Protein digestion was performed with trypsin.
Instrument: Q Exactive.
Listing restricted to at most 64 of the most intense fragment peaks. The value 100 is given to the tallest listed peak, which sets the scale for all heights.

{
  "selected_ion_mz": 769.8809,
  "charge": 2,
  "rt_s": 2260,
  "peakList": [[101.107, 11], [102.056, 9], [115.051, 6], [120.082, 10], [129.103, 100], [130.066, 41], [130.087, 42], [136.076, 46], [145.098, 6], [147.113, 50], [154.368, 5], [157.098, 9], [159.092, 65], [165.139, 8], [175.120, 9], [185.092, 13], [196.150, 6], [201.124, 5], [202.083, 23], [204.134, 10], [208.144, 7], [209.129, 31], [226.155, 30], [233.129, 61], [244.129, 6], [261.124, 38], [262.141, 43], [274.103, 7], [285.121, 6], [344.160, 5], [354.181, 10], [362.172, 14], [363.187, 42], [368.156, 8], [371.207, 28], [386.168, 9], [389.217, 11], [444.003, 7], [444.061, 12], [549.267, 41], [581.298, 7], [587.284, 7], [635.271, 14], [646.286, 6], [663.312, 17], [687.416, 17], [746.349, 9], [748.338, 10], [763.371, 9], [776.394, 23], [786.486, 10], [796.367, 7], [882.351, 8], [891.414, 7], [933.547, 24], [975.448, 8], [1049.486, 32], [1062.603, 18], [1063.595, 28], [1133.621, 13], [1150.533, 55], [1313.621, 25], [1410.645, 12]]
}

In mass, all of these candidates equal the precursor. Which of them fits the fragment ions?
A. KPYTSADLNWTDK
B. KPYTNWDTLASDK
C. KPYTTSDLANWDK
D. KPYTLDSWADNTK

A

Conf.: 0.99
Annotation:
y1: 147.113
y2: 262.141
y3: 363.187
y4: 549.267
y5: 663.312
y6: 776.394
y7: 891.414
y9: 1049.486
y10: 1150.533
y11: 1313.621
y12: 1410.645
b2: 226.155
b3: 389.217
b7: 763.371
y1-H2O: 129.103
y1-NH3: 130.087
y2-H2O: 244.129
y5-NH3: 646.286
b2-H2O: 208.144
b2-NH3: 209.129
b3-H2O: 371.207
b7-NH3: 746.349
a1: 101.107
internal PY-CO: 233.129
internal PY: 261.124
internal SAD: 274.103
internal PYT-H2O: 344.160
internal PYT: 362.172
internal PYTSAD: 635.271
immonium Y: 136.076
immonium W: 159.092